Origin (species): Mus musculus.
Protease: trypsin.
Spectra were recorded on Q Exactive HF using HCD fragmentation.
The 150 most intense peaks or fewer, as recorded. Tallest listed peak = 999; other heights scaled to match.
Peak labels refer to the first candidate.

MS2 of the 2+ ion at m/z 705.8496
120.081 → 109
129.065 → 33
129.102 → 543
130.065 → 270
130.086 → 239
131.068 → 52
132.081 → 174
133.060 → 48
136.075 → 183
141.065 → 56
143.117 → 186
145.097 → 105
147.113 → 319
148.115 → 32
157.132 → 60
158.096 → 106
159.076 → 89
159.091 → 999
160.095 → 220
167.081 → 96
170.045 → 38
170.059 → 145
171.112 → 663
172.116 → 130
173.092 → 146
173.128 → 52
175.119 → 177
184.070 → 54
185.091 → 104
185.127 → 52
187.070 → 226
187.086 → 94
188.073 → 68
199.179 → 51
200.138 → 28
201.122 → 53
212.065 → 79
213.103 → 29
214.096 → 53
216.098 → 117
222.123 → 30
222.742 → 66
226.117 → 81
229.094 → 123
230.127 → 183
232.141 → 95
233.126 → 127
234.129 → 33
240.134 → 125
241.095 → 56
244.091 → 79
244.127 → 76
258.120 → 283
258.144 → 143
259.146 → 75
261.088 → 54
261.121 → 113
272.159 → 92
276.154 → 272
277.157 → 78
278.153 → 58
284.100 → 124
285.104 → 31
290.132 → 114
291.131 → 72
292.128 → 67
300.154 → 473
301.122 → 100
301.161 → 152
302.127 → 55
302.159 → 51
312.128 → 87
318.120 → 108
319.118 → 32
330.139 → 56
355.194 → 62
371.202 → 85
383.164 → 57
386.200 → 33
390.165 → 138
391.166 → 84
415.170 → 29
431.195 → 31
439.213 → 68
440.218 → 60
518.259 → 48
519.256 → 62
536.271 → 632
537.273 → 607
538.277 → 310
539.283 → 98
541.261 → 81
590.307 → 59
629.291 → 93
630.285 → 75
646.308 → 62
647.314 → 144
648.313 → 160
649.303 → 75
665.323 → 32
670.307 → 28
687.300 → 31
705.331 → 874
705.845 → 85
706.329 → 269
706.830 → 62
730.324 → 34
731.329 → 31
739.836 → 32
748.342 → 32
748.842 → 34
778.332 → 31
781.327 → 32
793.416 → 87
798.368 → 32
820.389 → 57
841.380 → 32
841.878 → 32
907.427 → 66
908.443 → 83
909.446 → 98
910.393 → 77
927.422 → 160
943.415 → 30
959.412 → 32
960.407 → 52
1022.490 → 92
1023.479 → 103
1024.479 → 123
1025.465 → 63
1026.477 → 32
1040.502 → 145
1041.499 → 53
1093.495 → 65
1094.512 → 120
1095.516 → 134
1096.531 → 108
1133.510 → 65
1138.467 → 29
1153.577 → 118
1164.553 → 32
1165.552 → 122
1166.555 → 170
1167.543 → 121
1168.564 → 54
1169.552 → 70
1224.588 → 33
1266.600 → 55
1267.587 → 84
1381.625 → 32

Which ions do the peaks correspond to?
- y1-H2O, 129.102
- y1-NH3, 130.086
- y1, 147.113
- y1 isotope, 148.115
- immonium W, 159.091
- immonium W isotope, 160.095
- a2, 230.127
- b2, 258.120
- y2-H2O, 258.144
- y2, 276.154
- y2 isotope, 277.157
- b3, 371.202
- y3-H2O, 386.200
- y4, 541.261
- y5, 670.307
- y6, 798.368
- y7-NH3, 910.393
- y7, 927.422
- y8-H2O, 1022.490
- y8-NH3, 1023.479
- y8-NH3 isotope, 1024.479
- y8, 1040.502
- y8 isotope, 1041.499
- y9, 1153.577

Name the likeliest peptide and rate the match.
WALLEQEHQEK [99%]

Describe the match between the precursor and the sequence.
The computed m/z is 705.8542; the error is therefore -6.6 ppm.